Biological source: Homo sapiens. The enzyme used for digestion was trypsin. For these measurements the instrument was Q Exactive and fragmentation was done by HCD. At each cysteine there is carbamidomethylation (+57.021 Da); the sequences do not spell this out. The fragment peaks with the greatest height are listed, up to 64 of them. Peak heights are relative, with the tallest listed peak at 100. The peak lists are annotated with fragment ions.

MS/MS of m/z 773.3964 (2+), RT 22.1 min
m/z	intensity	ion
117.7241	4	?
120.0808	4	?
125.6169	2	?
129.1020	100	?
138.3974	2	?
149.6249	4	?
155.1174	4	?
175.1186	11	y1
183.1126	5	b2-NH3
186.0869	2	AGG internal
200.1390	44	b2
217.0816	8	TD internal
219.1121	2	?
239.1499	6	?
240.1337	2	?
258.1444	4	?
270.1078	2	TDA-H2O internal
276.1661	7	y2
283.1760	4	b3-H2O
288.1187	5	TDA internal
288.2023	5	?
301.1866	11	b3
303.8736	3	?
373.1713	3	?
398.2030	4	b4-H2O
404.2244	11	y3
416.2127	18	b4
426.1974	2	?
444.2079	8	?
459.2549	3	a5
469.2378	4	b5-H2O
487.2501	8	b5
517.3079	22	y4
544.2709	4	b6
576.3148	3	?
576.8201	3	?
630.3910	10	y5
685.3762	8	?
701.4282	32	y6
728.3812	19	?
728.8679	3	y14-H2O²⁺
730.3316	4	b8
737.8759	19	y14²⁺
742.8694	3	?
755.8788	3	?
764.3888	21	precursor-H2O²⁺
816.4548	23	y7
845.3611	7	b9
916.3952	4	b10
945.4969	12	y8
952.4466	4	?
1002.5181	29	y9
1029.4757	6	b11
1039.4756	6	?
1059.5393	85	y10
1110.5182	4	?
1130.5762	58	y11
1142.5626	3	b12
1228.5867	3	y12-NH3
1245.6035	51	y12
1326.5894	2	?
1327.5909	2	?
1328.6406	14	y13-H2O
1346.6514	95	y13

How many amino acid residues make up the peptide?
Number of residues: 15.

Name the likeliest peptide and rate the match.
AKTDAGGEDAILQTR
Certainty: almost certain
Lower-ranked matches: none

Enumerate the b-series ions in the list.
b2, b3, b4, b5, b6, b8, b9, b10, b11 and b12.